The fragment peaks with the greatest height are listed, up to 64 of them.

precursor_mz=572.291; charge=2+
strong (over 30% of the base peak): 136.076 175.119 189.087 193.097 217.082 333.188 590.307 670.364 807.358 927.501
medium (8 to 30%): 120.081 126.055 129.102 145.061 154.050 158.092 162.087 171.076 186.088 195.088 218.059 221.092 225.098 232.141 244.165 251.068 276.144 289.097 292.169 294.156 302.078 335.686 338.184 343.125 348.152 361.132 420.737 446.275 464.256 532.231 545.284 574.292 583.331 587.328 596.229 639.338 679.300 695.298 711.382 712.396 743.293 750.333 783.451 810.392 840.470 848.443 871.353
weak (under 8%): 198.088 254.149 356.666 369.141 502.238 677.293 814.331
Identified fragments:
m/z 175.119: y(1) +R
m/z 232.141: y(2) +G
m/z 333.188: y(3) +T
m/z 446.275: y(4) +I
m/z 583.331: y(5) +H
m/z 292.169: y(5)(2+)
m/z 670.364: y(6) +S
m/z 335.686: y(6)(2+)
m/z 783.451: y(7) +I
m/z 840.470: y(8) +G
m/z 420.737: y(8)(2+)
m/z 927.501: y(9) +S
m/z 464.256: y(9)(2+)
m/z 217.082: b(2) +SE
m/z 361.132: b(4) +SG
m/z 158.092: y(1)-NH3
m/z 343.125: b(4)-H2O
m/z 189.087: a(2)
m/z 338.184: internal ISH
ID: SESGISHITGR (99%)
Elemental formula: C46H78N16O18; Monoisotopic mass: 1142.5680 Da; Share of listed intensity explained: 39%; Protein match: protein acetyllysine N-acetyltransferase (PTSG_07922, F2UGQ4); Residues: 215-225; Organism: Salpingoeca rosetta; Stretches of unproven order: S1-E2

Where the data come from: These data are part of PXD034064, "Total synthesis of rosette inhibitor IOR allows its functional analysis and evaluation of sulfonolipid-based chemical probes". The proteins had been digested by trypsin.